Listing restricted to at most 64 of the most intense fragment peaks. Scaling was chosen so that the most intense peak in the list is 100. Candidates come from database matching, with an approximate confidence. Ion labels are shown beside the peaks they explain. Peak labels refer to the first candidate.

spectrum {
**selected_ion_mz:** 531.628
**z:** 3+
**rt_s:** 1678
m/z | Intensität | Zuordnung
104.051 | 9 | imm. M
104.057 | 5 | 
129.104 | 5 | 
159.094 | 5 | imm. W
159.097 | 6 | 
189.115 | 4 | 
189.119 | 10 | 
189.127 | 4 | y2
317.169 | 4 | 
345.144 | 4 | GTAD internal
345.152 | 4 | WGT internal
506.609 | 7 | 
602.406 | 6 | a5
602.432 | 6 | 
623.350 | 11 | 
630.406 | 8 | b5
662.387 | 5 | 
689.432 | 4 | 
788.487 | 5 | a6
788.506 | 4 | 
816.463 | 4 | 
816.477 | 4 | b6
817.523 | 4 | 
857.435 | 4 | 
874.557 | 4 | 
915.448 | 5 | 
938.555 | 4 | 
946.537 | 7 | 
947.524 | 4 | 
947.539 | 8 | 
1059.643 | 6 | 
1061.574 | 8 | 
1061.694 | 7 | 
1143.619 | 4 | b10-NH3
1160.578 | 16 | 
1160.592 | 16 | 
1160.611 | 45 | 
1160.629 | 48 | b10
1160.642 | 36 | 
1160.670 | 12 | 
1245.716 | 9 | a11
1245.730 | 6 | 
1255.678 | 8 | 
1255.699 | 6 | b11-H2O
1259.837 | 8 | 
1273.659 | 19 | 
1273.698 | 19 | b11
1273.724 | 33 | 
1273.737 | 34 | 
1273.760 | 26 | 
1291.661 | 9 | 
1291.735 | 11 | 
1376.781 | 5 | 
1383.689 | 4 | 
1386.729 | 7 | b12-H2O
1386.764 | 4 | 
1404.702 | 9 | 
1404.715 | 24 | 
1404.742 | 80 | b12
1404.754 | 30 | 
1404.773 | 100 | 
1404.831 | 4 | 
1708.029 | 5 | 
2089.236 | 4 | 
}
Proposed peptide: FRKVVWGTADIMIG
Confidence in the match: fairly confident
Other possibilities: none
Modifications: none; Elemental formula: C74H117N19O18S; Calculated mass: 1591.8545 Da; Intensity explained: 27%; Bonds covered: 5 of 13; Order not shown by the fragments: F1-V5, G7-D10, I13-G14

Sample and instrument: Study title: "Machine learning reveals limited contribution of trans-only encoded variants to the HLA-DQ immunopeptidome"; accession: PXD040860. Taxon: Homo sapiens. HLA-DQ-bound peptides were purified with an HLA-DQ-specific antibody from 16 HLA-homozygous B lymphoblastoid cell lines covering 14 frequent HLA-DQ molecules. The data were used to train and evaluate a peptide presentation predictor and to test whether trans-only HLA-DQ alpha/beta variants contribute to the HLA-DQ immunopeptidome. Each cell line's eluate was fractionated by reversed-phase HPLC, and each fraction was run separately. The sample: run type: fraction series; strain: IHW09063; material: HLA-homozygous B lymphoblastoid cells; medium: RPMI with 15% fetal bovine serum and sodium pyruvate; extract: HLA-DQ-bound peptides (SPVL3 antibody affinity eluate); fraction: RP-HPLC fraction 25. A protease was not used on the sample before the peptides were measured. Spectra were acquired on TripleTOF 5600.